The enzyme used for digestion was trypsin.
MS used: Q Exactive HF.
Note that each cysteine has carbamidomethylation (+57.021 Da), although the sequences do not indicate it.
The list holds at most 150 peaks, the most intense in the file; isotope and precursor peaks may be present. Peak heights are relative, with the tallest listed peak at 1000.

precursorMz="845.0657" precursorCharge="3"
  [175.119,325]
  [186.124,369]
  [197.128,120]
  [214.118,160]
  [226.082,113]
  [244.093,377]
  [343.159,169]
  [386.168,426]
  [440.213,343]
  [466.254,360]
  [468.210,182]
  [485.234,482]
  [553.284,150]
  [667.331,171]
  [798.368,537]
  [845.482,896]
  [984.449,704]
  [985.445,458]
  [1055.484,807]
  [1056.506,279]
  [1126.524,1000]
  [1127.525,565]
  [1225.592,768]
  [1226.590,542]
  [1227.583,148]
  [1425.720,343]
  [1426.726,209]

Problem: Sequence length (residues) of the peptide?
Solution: The peptide has 25 residues.

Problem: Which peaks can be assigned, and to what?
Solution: y1 = 175.12; NV-CO internal = 186.12; NV internal = 214.12; EN-H2O internal = 226.08; EN internal = 244.09; ENV internal = 343.16; b4 = 386.17; y4 = 466.25; b5-NH3 = 468.21; b5 = 485.23; y5 = 553.28; y6 = 667.33; y7 = 798.37; y8 = 984.45; y8 M+1 = 985.45; y9 = 1055.48; y10 = 1126.52; y10 M+1 = 1127.53; y11 = 1225.59; y11 M+1 = 1226.59; y11 M+2 = 1227.58; y13 = 1425.72; y13 M+1 = 1426.73

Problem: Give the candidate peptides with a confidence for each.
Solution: AAENVASGYSSATVVAAWMNSPGHR
Assignment confidence: confident, 99%

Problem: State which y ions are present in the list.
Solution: y1, y4, y5, y6, y7, y8, y9, y10, y11 and y13.